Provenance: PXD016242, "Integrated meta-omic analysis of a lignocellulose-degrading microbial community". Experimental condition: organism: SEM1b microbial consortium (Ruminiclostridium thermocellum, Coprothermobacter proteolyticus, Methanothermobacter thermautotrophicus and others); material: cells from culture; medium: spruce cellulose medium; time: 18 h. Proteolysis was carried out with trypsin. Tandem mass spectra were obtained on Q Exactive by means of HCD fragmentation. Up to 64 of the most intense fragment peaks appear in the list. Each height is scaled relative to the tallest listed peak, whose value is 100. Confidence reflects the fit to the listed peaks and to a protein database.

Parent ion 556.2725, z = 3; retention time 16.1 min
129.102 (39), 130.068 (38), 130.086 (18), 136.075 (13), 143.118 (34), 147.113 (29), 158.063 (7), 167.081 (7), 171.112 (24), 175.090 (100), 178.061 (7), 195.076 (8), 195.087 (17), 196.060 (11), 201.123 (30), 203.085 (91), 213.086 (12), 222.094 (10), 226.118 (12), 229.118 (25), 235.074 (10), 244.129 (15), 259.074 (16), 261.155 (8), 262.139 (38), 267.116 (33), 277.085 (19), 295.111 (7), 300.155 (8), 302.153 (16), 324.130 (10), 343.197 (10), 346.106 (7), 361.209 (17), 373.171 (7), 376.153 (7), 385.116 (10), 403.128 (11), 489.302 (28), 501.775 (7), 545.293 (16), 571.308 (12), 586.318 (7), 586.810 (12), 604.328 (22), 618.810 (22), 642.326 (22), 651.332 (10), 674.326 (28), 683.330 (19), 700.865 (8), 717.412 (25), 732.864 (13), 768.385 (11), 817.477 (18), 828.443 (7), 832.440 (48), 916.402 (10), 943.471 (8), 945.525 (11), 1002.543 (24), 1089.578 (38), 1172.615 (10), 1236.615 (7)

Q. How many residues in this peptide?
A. Peptide length = 15 residues.

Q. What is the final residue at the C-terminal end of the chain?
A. It is lysine (K).

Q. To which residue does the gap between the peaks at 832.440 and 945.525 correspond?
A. The gap amounts to 113.085; the matching residue is leucine or isoleucine (L/I) at residue mass 113.084.

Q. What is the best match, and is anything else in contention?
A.
* MAVEM[+15.9949]SGLDLDKVDK, firm

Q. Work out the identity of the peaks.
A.
129.10 y1-18
130.09 y1-17
143.12 int AV-28
147.11 y1
171.11 int AV
175.09 a2
201.12 int VE-28
203.09 b2
229.12 int VE
235.07 int M[+15.9949]S
244.13 y2-18
259.07 int EM[+15.9949]-18
262.14 y2
277.09 int EM[+15.9949]
300.16 int AVE
302.15 b3
343.20 y3-18
361.21 y3
373.17 int SGLD
376.15 int VEM[+15.9949]
489.30 y4
501.78 y9(2+)
545.29 y10(2+)
586.32 y5-18
586.81 y11-64(2+)
604.33 y5
618.81 y11(2+)
651.33 y12-64(2+)
674.33 y12-18(2+)
683.33 y12(2+)
700.87 y13-64(2+)
717.41 y6
732.86 y13(2+)
768.39 y14(2+)
832.44 y7
945.53 y8
1002.54 y9
1089.58 y10
1172.62 y11-64
1236.62 y11